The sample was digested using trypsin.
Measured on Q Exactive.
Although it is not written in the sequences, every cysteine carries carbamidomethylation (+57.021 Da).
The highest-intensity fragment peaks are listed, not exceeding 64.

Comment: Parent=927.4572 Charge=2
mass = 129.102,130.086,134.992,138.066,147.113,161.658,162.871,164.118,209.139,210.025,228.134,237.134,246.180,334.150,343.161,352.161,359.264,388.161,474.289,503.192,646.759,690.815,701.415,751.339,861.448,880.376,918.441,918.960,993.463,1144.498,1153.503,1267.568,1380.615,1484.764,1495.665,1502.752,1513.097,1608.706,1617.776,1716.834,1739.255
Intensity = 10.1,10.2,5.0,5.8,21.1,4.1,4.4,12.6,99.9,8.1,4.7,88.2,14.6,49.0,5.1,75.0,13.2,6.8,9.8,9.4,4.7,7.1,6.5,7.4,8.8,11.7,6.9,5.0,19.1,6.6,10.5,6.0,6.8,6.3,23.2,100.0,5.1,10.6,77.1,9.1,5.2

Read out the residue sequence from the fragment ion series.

The uncharged mass of the precursor at m/z 927.4572 (2+) is 1852.900 Da.

Stepping through the y ions from the C-terminus, beginning from water plus a proton (19.018):
y1 147.113: +128.095 = K
y2 246.180: +99.067 = V
y3 359.264: +113.084 = L/I
y4 474.289: +115.025 = D
y6 701.415: +227.126 = a mass that would fit A + R, or L/I + N, or Q + V
y7 861.448: +160.033 = C(+57.02)
y 1502.752: +641.304 = an open gap
y 1617.776: +115.024 = D
y 1716.834: +99.058 = V
Beyond the last y ion, up to the whole peptide (MH+): 137.07 = H

b ions: N-terminus first, starting mass one proton (1.007):
b2 237.134: +236.127 = a mass that would fit H + V
b3 352.161: +115.027 = D
b 751.339: +399.178 = an open gap
b 880.376: +129.037 = E
b 993.463: +113.087 = L/I
b 1153.503: +160.040 = C(+57.02)
b 1380.615: +227.112 = a mass that would fit L/I + N, or Q + V
b 1608.706: +228.091 = a mass that would fit M + P, or N + N
Final b -> MH+ less water: 227.19 = an open gap

These singly charged ions give only part of the sequence: HVD[399.178]ELC[227.112]DLVK. Mass does not tell L from I, so L stands for either.

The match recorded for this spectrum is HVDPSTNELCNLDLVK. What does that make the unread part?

Gap 399.178 -> PSTN (399.175)
Gap 227.112 -> NL (227.127)
Its calculated mass is 1852.899 Da, and the precursor gives 1852.900.

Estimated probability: 99%
Fragment annotation: y13 at 1502.752 | a2 at 209.139 | b2 at 237.134 | y14 at 1617.776 | b3 at 352.161 | b3-18 at 334.150 | b13 at 1495.665 | y1 at 147.113 | b9 at 993.463 | y2 at 246.180 | y3 at 359.264 | b8 at 880.376 | b14 at 1608.706 | b10 at 1153.503 | y1-17 at 130.086 | y1-18 at 129.102 | y4 at 474.289 | CNLD internal at 503.192 | y15 at 1716.834 | y7 at 861.448 | b7 at 751.339 | b12^2 at 690.815 | precursor-18^2 at 918.441 | b12 at 1380.615 | y6 at 701.415 | NLD internal at 343.161 | NL internal at 228.134